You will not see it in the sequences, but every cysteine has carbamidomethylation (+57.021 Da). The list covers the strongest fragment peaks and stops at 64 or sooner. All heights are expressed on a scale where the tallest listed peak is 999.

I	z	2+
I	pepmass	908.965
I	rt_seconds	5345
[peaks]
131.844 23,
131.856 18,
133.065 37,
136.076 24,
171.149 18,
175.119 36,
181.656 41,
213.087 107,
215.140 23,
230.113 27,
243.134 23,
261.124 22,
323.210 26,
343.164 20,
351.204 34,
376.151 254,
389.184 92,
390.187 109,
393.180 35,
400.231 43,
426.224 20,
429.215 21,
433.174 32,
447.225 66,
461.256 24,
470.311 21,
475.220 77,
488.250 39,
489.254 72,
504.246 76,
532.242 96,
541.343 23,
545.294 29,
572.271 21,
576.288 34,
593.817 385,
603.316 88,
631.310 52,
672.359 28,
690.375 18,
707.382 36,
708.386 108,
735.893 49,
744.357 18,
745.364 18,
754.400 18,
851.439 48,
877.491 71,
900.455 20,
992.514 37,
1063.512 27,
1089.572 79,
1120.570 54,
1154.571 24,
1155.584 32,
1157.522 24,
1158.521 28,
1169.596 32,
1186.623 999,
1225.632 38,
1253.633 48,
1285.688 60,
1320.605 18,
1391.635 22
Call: GVPDYVPPDSAQFVAVR (fairly confident, 90%)
PTMs: none | Chemical formula: C83H125N21O25 | Intensity explained: 62% | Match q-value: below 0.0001 | Neutral mass: 1815.915 Da | Stretches of unproven order: G1-Y5, S10-V16
Peak identities:
136.08 → imm(Y)
175.12 → y(1)
213.09 → int(PD)
376.15 → int(PDY)
475.22 → int(VPDY)
488.25 → y(9)-NH3++
504.25 → a(5)
532.24 → b(5)
545.29 → y(10)++
572.27 → int(PDYVP)
593.82 → y(11)++
603.32 → a(6)
631.31 → b(6)
877.49 → y(8)
900.46 → precursor-NH3++
992.51 → y(9)
1089.57 → y(10)
1169.60 → y(11)-NH3
1186.62 → y(11)
1285.69 → y(12)

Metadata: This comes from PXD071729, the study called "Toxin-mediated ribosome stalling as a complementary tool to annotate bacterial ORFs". Sampled organism(s): Mycobacterium tuberculosis H37Rv. Proteins were digested with trypsin. Spectra from Orbitrap Eclipse.